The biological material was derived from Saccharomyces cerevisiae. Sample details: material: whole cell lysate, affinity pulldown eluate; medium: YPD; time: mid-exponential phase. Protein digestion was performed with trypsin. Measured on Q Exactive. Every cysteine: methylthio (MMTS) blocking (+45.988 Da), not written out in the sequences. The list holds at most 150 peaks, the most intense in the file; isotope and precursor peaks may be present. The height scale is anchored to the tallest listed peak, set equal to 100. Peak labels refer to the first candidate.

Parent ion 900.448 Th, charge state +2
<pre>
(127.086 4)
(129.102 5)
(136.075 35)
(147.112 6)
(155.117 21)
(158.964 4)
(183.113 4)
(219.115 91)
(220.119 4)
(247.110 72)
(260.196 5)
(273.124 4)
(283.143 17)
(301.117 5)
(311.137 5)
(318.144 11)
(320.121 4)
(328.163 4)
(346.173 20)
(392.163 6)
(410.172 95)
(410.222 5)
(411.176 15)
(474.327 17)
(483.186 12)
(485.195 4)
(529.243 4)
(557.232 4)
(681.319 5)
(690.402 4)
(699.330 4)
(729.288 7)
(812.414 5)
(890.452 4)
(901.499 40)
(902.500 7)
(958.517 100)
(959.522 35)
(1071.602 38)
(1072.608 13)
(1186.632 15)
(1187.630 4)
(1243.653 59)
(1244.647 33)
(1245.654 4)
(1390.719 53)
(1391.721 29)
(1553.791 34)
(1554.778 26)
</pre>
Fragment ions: 147.112 y1 | 260.196 y2 | 474.327 y4 | 690.402 y6 | 958.517 y9 | 1071.602 y10 | 1186.632 y11 | 1243.653 y12 | 1390.719 y13 | 1553.791 y14 | 247.110 b2 | 410.172 b3 | 729.288 b6 | 129.102 y1-H2O | 183.113 b2-CH4SO | 346.173 b3-CH4SO | 392.163 b3-H2O | 219.115 a2 | 283.143 int YF-CO | 311.137 int YF | 320.121 int FGD | 483.186 int YFGD | 136.075 immonium Y | 220.119 a2 13C | 411.176 b3 13C | 959.522 y9 13C | 1072.608 y10 13C | 1187.630 y11 13C | 1244.647 y12 13C | 1245.654 y12 13C2 | 1391.721 y13 13C
Call: M(ox)VYFGDIGPNSETLLK (confidence 99%)
Molecular formula: C81H126N18O26S
Theoretical neutral mass: 1798.8811 Da
Share of listed intensity explained: 84%
Order not shown by the fragments: M1-V2, G8-N10, S11-E12, T13-L14